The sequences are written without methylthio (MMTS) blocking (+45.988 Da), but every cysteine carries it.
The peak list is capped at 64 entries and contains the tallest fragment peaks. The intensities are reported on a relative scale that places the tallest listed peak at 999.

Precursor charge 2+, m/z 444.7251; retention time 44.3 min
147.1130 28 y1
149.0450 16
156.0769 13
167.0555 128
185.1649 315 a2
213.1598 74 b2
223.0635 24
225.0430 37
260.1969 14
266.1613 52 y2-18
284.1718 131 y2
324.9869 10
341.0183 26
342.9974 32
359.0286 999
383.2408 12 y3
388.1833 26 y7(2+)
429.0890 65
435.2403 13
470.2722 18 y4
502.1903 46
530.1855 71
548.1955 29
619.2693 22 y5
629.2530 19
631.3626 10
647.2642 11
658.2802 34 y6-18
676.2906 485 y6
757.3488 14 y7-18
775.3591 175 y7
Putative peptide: IVGCSVHK
Estimated confidence: 99%
Mods: only the fixed ones; Formula: C37H65N11O10S2; Calculated monoisotopic mass: 887.4357 Da; Observed mass: 887.436 Da; Stretches of unproven order: none

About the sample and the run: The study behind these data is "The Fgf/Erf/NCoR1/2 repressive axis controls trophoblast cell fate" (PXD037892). The sample comes from Mus musculus. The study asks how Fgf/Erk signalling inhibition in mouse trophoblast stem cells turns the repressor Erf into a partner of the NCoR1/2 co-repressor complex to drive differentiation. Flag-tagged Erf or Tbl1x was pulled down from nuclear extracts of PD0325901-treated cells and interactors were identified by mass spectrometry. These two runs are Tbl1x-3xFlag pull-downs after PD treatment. Experimental condition: strain: TSGFP trophoblast stem cell line; material: trophoblast stem cells; genotype: Tbl1x-3xFlag overexpression; treatment: PD0325901; dose: 3 µM; extract: anti-FLAG co-immunoprecipitation of nuclear extract, on-bead digest; method: Orbitrap Fusion Lumos. Cleavage enzyme: trypsin. Ions fragmented via HCD.